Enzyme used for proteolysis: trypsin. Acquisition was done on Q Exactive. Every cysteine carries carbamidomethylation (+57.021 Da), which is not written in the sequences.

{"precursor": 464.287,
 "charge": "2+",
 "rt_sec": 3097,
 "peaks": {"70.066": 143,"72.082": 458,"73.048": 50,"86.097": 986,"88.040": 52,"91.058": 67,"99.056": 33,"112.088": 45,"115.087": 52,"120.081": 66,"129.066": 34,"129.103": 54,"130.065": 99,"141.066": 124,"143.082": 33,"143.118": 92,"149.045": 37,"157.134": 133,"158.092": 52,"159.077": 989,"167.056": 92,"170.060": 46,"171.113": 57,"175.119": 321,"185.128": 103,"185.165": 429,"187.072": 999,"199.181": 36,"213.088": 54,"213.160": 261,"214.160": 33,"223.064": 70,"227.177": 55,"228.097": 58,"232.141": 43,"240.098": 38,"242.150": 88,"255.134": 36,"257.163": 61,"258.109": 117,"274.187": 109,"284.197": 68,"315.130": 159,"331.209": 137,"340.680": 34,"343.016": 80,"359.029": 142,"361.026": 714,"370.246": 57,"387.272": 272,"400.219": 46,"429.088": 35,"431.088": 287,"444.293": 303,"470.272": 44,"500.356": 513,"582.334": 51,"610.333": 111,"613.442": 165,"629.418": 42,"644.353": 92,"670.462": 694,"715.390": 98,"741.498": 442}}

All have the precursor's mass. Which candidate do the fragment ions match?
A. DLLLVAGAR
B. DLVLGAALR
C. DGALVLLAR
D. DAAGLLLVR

D
Matches among the b and y ions: 1 for A, 1 for B, 1 for C and 10 for D.

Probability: 99%
Assignments:
72.08  imm(V)
86.10  imm(L/I)
88.04  a1
112.09  imm(R-NH3)
115.09  internal AA-CO
129.07  internal AG
143.08  internal AA
143.12  internal GL-CO
158.09  y1-NH3
159.08  a2
171.11  internal GL
175.12  y1
185.17  internal LV-CO
187.07  b2
199.18  internal LL-CO
213.16  internal LV
227.18  internal LL
240.10  b3-H2O
242.15  internal AGL
257.16  y2-NH3
258.11  b3
274.19  y2
284.20  internal GLL
315.13  b4
370.25  y3-NH3
387.27  y3
500.36  y4
613.44  y5
670.46  y6
741.50  y7